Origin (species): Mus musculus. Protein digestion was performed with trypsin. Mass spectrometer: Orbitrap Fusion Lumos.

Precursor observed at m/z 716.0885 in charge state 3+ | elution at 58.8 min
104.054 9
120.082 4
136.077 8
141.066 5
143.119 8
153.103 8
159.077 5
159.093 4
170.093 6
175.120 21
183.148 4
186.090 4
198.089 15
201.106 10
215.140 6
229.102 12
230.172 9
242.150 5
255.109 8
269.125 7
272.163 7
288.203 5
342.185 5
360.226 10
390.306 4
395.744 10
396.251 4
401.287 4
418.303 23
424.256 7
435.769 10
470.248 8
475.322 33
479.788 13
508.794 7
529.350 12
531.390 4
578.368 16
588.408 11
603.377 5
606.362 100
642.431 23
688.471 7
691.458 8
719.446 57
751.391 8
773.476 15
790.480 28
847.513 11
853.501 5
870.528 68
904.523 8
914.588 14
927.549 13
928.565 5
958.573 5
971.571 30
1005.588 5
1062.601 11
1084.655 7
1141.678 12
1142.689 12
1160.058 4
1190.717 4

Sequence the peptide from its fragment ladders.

The precursor is at m/z 716.0885, its charge is 3+, and its neutral mass is 2145.244 Da.

y ladder, starting at 19.018 for water plus a proton, read from the C-terminus:
y1 175.120: +156.102 = R
y2 288.203: +113.083 = L/I
y3 401.287: +113.084 = L/I
y4 529.350: +128.063 = Q
y5 642.431: +113.081 = L/I
y6 773.476: +131.045 = M
y7 870.528: +97.052 = P
y8 971.571: +101.043 = T
y9 1084.655: +113.084 = L/I
y10 1141.678: +57.023 = G
From the last y ion up to MH+: 1004.57 = an unresolved gap

b ladder from the N-terminus, baseline proton = 1.007:
b1 418.303: +417.296 = L/I with the terminal +304.21
b2 475.322: +57.019 = G
b3 606.362: +131.040 = M
b4 719.446: +113.084 = L/I
b5 790.480: +71.034 = A
b6 847.513: +57.033 = G
b7 904.523: +57.010 = G
b8 1005.588: +101.065 = T
b9 1062.601: +57.013 = G

The matching sequence is [TMTpro]-LGMIAGGTGITPMLQLIR, which has a calculated mass of 2145.234 Da. The steps do not tell L from I, so the letters chosen there are not shown by the ladders.

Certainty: firm, 99%
Fragment annotation: 606.362 -> b_3 | 870.528 -> y_7 | 719.446 -> b_4 | 475.322 -> b_2 | 971.571 -> y_8 | 790.480 -> b_5 | 642.431 -> y_5 | 418.303 -> b_1 | 175.120 -> y_1 | 578.368 -> a_3 | 773.476 -> y_6 | 229.102 -> internal-PM | 529.350 -> y_4 | 1142.689 -> y_10 iso1 | 1141.678 -> y_10 | 1062.601 -> b_9 | 847.513 -> b_6 | 201.106 -> internal-PM-CO | 435.769 -> y_7²⁺ | 104.054 -> imm. M | 470.248 -> internal-PMLQ | 904.523 -> b_7 | 1084.655 -> y_9 | 272.163 -> internal-TGI | 215.140 -> internal-IT | 342.185 -> internal-PML | 242.150 -> internal-LQ | 1005.588 -> b_8 | 141.066 -> internal-GT-H2O | 853.501 -> y_7-NH3 | 159.077 -> internal-GT | 288.203 -> y_2 | 401.287 -> y_3 | 390.306 -> a_1